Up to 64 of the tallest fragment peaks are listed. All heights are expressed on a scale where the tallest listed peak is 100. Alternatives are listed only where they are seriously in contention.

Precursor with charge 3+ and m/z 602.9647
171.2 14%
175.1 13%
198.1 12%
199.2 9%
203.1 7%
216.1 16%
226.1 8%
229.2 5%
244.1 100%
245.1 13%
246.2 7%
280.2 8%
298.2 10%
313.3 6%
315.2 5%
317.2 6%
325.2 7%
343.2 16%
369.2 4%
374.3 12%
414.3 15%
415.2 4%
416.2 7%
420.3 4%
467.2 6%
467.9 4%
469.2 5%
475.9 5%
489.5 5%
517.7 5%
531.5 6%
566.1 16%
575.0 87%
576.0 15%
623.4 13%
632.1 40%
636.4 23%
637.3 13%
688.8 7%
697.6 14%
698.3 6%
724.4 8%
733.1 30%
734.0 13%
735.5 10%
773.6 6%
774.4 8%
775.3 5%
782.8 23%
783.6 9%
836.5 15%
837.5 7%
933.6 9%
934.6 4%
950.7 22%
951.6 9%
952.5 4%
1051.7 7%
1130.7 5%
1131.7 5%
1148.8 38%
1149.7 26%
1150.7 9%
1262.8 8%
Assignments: 175.1 is y(1) | 216.1 is a(2) | 226.1 is b(2)-H2O | 244.1 is b(2) | 315.2 is a(3) | 325.2 is b(3)-H2O | 343.2 is b(3) | 374.3 is y(3) | 414.3 is b(4) | 415.2 is b(4) 13C | 420.3 is b(8)-H2O^2 | 475.9 is y(8)^2 | 575.0 is y(10)^2 | 632.1 is y(11)^2 | 636.4 is y(5) | 697.6 is y(12)^2 | 733.1 is y(13)^2 | 735.5 is y(6) | 773.6 is y(14)-H2O^2 | 782.8 is y(14)^2 | 836.5 is y(7) | 933.6 is y(8)-NH3 | 934.6 is y(8)-NH3 13C | 950.7 is y(8) | 951.6 is y(8) 13C | 1051.7 is y(9) | 1130.7 is y(10)-H2O | 1148.8 is y(10) | 1149.7 is y(10) 13C | 1262.8 is y(11)
Proposed peptides:
#1 N(deam)QVAMNPTNTVFDAKR (uncertain, 55%)
#2 NQ(deam)VAMNPTNTVFDAKR (outside chance, 30%)
Protein match: Heat shock cognate 71 kDa protein (HSPA8, P11142)
Protein positions: 57-72
Protein's organism: Homo sapiens

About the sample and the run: The sample was sourced from Homo sapiens. The sample: strain: HEK293T; material: cells; treatment: tandem affinity purification with SFB-TLK1 bait; extract: streptavidin and S-protein affinity purified complexes. Enzymatic digestion was performed using trypsin. The instrument was Orbitrap Fusion Lumos. Fragment m/z values are accurate only to about 0.5.